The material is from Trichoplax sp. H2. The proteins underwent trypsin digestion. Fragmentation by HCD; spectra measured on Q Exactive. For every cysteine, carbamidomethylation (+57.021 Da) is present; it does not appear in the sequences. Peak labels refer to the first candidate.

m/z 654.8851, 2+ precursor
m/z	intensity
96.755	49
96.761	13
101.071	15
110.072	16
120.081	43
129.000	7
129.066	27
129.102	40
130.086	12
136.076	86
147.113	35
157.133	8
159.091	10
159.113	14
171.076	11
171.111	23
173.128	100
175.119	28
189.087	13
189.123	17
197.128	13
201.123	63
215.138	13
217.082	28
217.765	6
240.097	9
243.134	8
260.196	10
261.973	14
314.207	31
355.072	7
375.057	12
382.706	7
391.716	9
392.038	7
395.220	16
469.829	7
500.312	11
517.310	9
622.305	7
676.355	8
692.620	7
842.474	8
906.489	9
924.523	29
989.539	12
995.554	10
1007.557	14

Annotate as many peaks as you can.
y2 +GL: 189.123
y5 +PTI: 500.312
y9: 924.523
y10 +A: 995.554
b2 +SL: 201.123
b3 +L: 314.207
b10: 1007.557
y2-H2O: 171.111
b10-H2O: 989.539
a2: 173.128

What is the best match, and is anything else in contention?
SLLAGRPNPTIGL (0.99)

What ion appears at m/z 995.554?
The ion observed at m/z 995.554 is y10. It represents the last 10 residues (AGRPNPTIGL), charge 1+.

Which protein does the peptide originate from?
Glutathione S-transferase omega (TRIADDRAFT_62357, B3SDJ8, Trichoplax adhaerens), residues 229 to 241.

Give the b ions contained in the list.
b2, b3 and b10.